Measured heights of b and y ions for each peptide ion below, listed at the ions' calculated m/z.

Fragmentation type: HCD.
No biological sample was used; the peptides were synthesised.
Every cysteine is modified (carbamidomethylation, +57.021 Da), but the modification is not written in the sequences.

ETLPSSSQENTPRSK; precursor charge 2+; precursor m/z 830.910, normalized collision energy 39
BEGIN PEAKS
147.113, 7 "y(1)"
231.098, 26 "b(2)"
234.145, 4 "y(2)"
487.299, 45 "y(4)"
567.281, 7 "y(10)++"
588.346, 15 "y(5)"
610.797, 4 "y(11)++"
659.323, 25 "y(12)++"
702.389, 33 "y(6)"
830.389, 36 "b(8)"
831.432, 39 "y(7)"
959.490, 16 "y(8)"
1046.522, 24 "y(9)"
1133.555, 34 "y(10)"
1220.587, 50 "y(11)"
1317.639, 100 "y(12)"
1430.723, 7 "y(13)"
END PEAKS

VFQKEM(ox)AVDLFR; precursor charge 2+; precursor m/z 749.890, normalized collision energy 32
BEGIN PEAKS
175.119, 46 "y(1)"
247.144, 50 "b(2)"
322.187, 18 "y(2)"
375.203, 35 "b(3)"
435.271, 100 "y(3)"
503.298, 8 "b(4)"
550.298, 47 "y(4)"
562.792, 66 "y(9)++"
589.300, 8 "b(10)++"
626.821, 26 "y(10)++"
632.340, 39 "b(5)"
649.367, 35 "y(5)"
700.356, 51 "y(11)++"
720.404, 66 "y(6)"
779.376, 7 "b(6)"
850.413, 5 "b(7)"
867.439, 51 "y(7)"
949.481, 5 "b(8)"
996.482, 96 "y(8)"
1064.508, 7 "b(9)"
1124.577, 55 "y(9)"
1252.635, 22 "y(10)"
END PEAKS

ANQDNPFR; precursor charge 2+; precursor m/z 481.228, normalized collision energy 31
BEGIN PEAKS
175.119, 27 "y(1)"
186.087, 31 "b(2)"
314.146, 6 "b(3)"
322.187, 15 "y(2)"
388.688, 7 "y(6)++"
419.240, 100 "y(3)"
429.173, 5 "b(4)"
445.709, 5 "y(7)++"
533.283, 72 "y(4)"
648.310, 86 "y(5)"
776.369, 84 "y(6)"
787.337, 3 "b(7)"
890.411, 4 "y(7)"
END PEAKS

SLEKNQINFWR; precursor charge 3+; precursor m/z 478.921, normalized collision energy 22
BEGIN PEAKS
201.123, 18 "b(2)"
254.637, 1 "y(3)++"
311.658, 2 "y(4)++"
330.166, 1 "b(3)"
350.685, 12 "b(6)++"
361.198, 6 "y(2)"
368.200, 2 "y(5)++"
407.227, 4 "b(7)++"
464.248, 2 "b(8)++"
508.267, 16 "y(3)"
553.299, 11 "y(8)++"
572.304, 1 "b(5)"
617.820, 100 "y(9)++"
622.310, 69 "y(4)"
674.362, 5 "y(10)++"
700.362, 36 "b(6)"
735.394, 5 "y(5)"
813.446, 3 "b(7)"
863.452, 1 "y(6)"
927.489, 1 "b(8)"
977.495, 4 "y(7)"
END PEAKS

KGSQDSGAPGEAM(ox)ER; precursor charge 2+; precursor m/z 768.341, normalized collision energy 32
BEGIN PEAKS
175.119, 22 "y(1)"
516.241, 56 "b(5)"
522.234, 22 "y(4)"
731.332, 67 "b(8)"
805.351, 100 "y(7)"
933.409, 33 "y(9)"
1014.449, 22 "b(11)"
1020.441, 44 "y(10)"
1135.468, 22 "y(11)"
1407.580, 22 "y(14)"
END PEAKS

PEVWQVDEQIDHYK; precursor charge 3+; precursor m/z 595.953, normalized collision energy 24
BEGIN PEAKS
147.113, 8 "y(1)"
227.103, 43 "b(2)"
310.176, 19 "y(2)"
326.171, 22 "b(3)"
402.206, 6 "y(6)++"
447.235, 7 "y(3)"
466.727, 20 "y(7)++"
512.250, 17 "b(4)"
524.241, 16 "y(8)++"
562.262, 31 "y(4)"
573.775, 19 "y(9)++"
637.804, 9 "y(10)++"
640.309, 58 "b(5)"
675.346, 36 "y(5)"
730.844, 42 "y(11)++"
738.841, 7 "b(12)++"
780.378, 100 "y(12)++"
803.405, 25 "y(6)"
820.373, 7 "b(13)++"
844.899, 27 "y(13)++"
854.404, 27 "b(7)"
932.447, 22 "y(7)"
983.447, 9 "b(8)"
1047.474, 51 "y(8)"
1111.505, 7 "b(9)"
END PEAKS

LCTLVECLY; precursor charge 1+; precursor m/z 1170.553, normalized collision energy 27
BEGIN PEAKS
274.122, 31 "b(2)"
295.165, 7 "y(2)"
375.170, 64 "b(3)"
455.196, 26 "y(3)"
488.254, 70 "b(4)"
584.238, 26 "y(4)"
587.322, 100 "b(5)"
683.307, 24 "y(5)"
716.365, 85 "b(6)"
796.391, 10 "y(6)"
876.395, 82 "b(7)"
897.439, 14 "y(7)"
989.479, 70 "b(8)"
1057.469, 3 "y(8)"
END PEAKS